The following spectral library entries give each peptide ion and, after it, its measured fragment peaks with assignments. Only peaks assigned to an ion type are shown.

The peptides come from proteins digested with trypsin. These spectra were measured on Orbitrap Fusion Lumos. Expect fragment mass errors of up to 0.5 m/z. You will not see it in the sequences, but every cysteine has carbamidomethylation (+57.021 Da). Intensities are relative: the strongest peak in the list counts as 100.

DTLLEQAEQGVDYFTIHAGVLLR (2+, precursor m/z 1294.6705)
175.2 ... 42% <y1>, 288.3 ... 17% <y2>, 302.2 ... 20% <a3>, 312.2 ... 54% <b3-H2O>, 330.2 ... 46% <b3>, 401.3 ... 31% <y3>, 443.2 ... 41% <b4>, 557.3 ... 75% <y5>, 572.3 ... 54% <b5>, 573.2 ... 19% <b5 M+1>
628.5 ... 42% <y6>, 683.4 ... 27% <b6-NH3>, 765.4 ... 100% <y7>, 771.4 ... 45% <b7>, 883.4 ... 26% <b8-NH3>, 979.6 ... 24% <y9>, 980.6 ... 17% <y9 M+1>, 1126.6 ... 20% <y10>, 1404.9 ... 22% <y12>
Confidence: 0.99

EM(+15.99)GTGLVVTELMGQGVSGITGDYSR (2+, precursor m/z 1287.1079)
136.2 ... 22% <imm Y>, 175.1 ... 43% <y1>, 262.2 ... 24% <y2>, 417.1 ... 37% <b4-H2O>, 425.2 ... 66% <y3>, 474.2 ... 53% <b5-H2O>, 587.2 ... 76% <b6-H2O>, 597.4 ... 34% <y5>, 605.3 ... 27% <b6>, 681.3 ... 22% <y6-NH3>
686.3 ... 73% <b7-H2O>, 698.3 ... 53% <y6>, 704.3 ... 23% <b7>, 886.2 ... 27% <y17^2+>, 955.5 ... 100% <y9>, 1111.5 ... 33% <y11>, 1296.6 ... 57% <y13>
Confidence: 0.99